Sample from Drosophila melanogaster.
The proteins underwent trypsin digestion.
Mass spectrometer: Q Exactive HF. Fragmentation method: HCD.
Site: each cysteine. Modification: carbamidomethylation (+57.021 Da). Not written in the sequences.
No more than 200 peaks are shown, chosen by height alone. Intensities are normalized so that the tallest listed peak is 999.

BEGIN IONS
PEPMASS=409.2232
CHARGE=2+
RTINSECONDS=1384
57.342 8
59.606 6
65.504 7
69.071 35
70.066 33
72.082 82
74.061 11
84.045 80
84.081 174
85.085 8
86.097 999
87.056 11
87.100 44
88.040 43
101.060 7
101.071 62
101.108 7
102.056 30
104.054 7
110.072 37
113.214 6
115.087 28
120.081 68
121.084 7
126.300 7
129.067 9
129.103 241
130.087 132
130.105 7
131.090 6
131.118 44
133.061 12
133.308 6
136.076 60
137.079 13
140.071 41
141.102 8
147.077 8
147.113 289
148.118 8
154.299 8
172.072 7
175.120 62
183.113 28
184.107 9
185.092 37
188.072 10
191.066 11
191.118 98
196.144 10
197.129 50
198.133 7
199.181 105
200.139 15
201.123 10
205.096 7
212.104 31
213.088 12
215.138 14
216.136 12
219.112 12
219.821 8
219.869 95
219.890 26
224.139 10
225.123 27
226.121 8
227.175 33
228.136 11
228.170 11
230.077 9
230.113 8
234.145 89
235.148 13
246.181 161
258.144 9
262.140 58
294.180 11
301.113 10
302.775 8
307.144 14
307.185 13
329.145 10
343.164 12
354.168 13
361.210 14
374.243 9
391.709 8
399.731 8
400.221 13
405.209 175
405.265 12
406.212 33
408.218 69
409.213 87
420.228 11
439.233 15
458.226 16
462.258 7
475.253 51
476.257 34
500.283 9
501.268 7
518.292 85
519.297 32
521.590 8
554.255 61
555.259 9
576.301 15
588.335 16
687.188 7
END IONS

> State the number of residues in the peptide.
7 residues long.

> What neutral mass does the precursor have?
Mass (neutral) 816.432 Da, computed as (m/z − 1.00728) × 2.

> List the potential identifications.
QTLNDVK [99%]

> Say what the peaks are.
72.082 imm(V) | 74.061 imm(T) | 84.045 imm(Q-NH3) | 84.081 imm(K-NH3) | 85.085 imm(K-NH3) M+1 | 86.097 imm(L/I) | 87.056 imm(N) | 87.100 imm(L/I) M+1 | 88.040 imm(D) | 101.071 a1 | 101.108 imm(K) | 129.103 y1-H2O | 130.087 y1-NH3 | 130.105 y1-H2O M+1 | 131.090 y1-NH3 M+1 | 147.113 y1 | 148.118 y1 M+1 | 197.129 int(TL-H2O) | 198.133 int(TL-H2O) M+1 | 200.139 int(LN-CO) | 212.104 b2-H2O | 213.088 b2-NH3 | 215.138 int(TL) | 228.136 int(LN) | 228.170 y2-H2O | 230.077 int(ND) | 230.113 b2 | 246.181 y2 | 329.145 int(NDV) | 343.164 int(LND) | 361.210 y3 | 400.221 precursor-H2O²⁺ | 439.233 b4-H2O | 458.226 y4-NH3 | 475.253 y4 | 476.257 y4 M+1 | 554.255 b5-H2O | 555.259 b5-H2O M+1 | 588.335 y5

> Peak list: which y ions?
y1, y2, y3, y4 and y5.

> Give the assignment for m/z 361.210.
That peak, m/z 361.210, is y3: the last 3 residues (DVK), charge 1+.

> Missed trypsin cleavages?
Count: 0.

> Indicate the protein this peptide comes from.
Tryptophan--tRNA ligase, mitochondrial (TrpRS-m, Q9VVL8), residues 394 to 400.